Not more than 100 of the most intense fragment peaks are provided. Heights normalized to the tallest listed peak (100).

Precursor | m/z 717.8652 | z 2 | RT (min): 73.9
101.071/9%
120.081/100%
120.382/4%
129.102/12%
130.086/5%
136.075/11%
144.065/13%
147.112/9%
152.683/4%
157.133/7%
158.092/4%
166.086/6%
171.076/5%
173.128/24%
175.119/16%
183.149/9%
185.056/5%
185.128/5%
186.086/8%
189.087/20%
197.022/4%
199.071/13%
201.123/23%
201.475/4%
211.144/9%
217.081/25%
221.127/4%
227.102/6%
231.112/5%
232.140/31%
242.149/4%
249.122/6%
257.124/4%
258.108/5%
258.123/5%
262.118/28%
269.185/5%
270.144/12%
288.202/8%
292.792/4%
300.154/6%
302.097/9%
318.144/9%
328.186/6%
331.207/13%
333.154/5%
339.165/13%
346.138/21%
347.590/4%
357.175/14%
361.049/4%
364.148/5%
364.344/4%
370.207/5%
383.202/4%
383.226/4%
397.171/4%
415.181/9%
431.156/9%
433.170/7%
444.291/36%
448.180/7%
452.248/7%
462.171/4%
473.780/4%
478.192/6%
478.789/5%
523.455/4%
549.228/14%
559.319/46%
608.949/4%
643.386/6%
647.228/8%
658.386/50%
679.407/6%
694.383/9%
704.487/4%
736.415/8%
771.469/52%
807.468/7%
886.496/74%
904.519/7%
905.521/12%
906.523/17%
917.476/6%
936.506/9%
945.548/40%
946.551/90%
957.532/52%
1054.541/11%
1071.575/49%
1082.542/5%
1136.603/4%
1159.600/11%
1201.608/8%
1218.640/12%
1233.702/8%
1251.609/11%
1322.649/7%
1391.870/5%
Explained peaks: 175.12 y1, 232.14 y2, 331.21 y3, 444.29 y4, 559.32 y5, 658.39 y6, 771.47 y7, 886.50 y8, 957.53 y9, 1071.58 y10, 1218.64 y11, 217.08 b2, 364.15 b3, 478.19 b4, 549.23 b5, 158.09 y1-17, 1054.54 y10-17, 1201.61 y11-17, 199.07 b2-18, 346.14 b3-18, 647.23 b6-17, 189.09 a2, 186.09 int(NA), 221.13 int(TF-28), 231.11 int(TF-18), 249.12 int(TF), 262.12 int(FN), 300.15 int(ADL), 328.19 int(DLV), 333.15 int(FNA), 448.18 int(FNAD), 120.08 immonium F
Potential peptides:
1. DTFNADLVDLVGR, secure
Precursor error: +0.5 ppm
Matched intensity: 54%
Bonds covered: 11 of 12
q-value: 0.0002
Source protein: Unconventional myosin-VIIa-like (LOC116295229, A0A6P8HR51)
Order not shown by the fragments: D1-T2
Further peaks fit a co-eluting peptide: DGEIIPSSIVFVR, 2+, precursor 716.40. Ions: 302.10 b3, 415.18 b4, 807.47 y7, 904.52 y8

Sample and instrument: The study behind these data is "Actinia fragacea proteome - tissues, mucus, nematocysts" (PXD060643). The sample was taken from Actinia fragacea. Sample conditions: material: nematocysts; extract: SDT buffer protein extract, trypsin digest. The digest was prepared with trypsin. The measurements were made on Q Exactive HF.